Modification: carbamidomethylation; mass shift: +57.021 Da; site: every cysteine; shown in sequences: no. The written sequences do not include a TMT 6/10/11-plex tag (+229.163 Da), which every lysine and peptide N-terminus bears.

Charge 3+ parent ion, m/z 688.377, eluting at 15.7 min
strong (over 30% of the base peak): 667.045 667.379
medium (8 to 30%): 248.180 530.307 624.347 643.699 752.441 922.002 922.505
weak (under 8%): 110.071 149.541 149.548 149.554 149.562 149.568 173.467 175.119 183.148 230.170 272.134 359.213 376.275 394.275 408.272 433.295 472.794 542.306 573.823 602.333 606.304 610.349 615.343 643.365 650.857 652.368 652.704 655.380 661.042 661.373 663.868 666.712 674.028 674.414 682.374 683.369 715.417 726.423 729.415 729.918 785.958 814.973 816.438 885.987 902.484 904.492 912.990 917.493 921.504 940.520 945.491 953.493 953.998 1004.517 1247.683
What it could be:
  EKVEDSTPILGM[Oxidation]NR (confidence 99%)
Mods: oxidation on M12; Formula: C82[13C]8H153N21[15N]2O29S; Backbone bonds with an ion: 9 of 13; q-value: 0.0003; Order not fixed by the main ion series: K2-V3, P8-I9, G11-N13
Peak annotations:
y(1)	175.119
whole tag	230.170
y(2)-NH3	272.134
b(1)	359.213
b(3)++	408.272
b(4)++	472.794
b(5)++	530.307
y(5)-CH4SO	542.306
b(6)++	573.823
y(5)	606.304
b(7)-H2O++	615.343
b(7)++	624.347
b(8)-H2O++	663.868
precursor-CH4SO+++	667.045
precursor-CH4SO+++ isotope	667.379
precursor-H2O+++	682.374
b(9)++	729.415
b(9)++ isotope	729.918
y(7)-CH4SO	752.441
b(10)++	785.958
y(7)	816.438
y(8)	917.493
y(9)-CH4SO	940.520
y(9)	1004.517
b(7)	1247.683

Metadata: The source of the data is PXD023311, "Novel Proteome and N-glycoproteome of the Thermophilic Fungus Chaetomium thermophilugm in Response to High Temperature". Sample source (organism): Thermochaetoides thermophila. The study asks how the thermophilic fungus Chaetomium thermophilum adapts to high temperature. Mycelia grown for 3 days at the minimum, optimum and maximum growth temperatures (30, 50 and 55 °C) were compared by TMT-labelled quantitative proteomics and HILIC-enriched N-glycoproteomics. Sample conditions: strain: CGMCC 3.17990; material: mycelium; medium: CCM medium; time: 3 days growth; temperature: 30, 50 and 55 °C mixed in one TMT set; fraction: 13. The proteins were cleaved with trypsin. Tandem mass spectra were obtained on Q Exactive Plus by means of HCD fragmentation.